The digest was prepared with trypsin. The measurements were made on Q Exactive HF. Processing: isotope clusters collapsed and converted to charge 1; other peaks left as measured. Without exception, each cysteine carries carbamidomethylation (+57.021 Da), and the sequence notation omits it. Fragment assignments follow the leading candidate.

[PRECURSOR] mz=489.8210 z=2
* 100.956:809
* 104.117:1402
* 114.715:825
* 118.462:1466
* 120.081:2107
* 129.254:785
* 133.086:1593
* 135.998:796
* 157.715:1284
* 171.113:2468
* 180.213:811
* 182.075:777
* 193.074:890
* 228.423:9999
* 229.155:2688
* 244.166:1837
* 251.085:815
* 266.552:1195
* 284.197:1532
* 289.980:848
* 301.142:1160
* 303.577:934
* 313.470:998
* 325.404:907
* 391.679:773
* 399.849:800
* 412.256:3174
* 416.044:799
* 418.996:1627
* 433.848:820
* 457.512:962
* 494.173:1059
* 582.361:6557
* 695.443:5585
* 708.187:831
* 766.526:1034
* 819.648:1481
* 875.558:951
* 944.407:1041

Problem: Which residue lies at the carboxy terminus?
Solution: Lysine [K].

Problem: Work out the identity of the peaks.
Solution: 244.17 -> y2 +PK, 412.26 -> y4 +PA, 582.36 -> y6 +GL, 695.44 -> y7 +L, 171.11 -> b2 +LG, 284.20 -> b3 +L

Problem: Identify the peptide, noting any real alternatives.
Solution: LGLLGLPAPK
Posterior probability: 99%